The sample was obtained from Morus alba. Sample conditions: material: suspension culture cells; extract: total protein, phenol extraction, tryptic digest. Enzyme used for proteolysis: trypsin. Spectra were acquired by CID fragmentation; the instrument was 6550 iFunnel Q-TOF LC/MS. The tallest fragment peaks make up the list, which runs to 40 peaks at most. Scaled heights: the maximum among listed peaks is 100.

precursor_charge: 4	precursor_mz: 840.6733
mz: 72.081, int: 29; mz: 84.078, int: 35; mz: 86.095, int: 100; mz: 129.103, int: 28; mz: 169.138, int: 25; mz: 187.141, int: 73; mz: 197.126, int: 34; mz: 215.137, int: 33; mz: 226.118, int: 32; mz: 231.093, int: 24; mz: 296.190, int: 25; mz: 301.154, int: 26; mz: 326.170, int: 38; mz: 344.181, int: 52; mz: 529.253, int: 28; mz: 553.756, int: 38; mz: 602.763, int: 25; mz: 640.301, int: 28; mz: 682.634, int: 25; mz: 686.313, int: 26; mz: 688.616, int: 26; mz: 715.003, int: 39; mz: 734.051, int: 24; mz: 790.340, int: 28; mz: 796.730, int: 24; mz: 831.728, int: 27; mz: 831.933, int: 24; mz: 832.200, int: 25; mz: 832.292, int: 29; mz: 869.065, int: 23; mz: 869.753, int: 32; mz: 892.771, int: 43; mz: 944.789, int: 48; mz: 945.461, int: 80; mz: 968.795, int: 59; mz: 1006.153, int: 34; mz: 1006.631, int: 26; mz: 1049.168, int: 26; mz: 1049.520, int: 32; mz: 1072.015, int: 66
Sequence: ITEIAGVALSFDPKPIQGDWN[+0.9840]GAGAHTNYSTK
Probability correct: 70%
Other candidates: ITEIAGVALSFDPKPIQGDWNGAGAHTN[+0.9840]YSTK [5%]
The fragments leave the site open.
Annotated peaks under the best match:
y(10)+	1049.520
y(11)++	553.756
y(15)++	790.340
y(20)++	1072.015
y(20)+++	715.003
y(25)+++	892.771
y(27)+++	944.789
y(29)+++	1006.153
y(30)+++	1049.168
b(2)+	215.137
b(3)+	344.181
y(1)-H2O+	129.103
y(12)-NH3++	602.763
b(2)-H2O+	197.126
b(3)-H2O+	326.170
a(2)+	187.141
imm(V)	72.081
imm(L/I)	86.095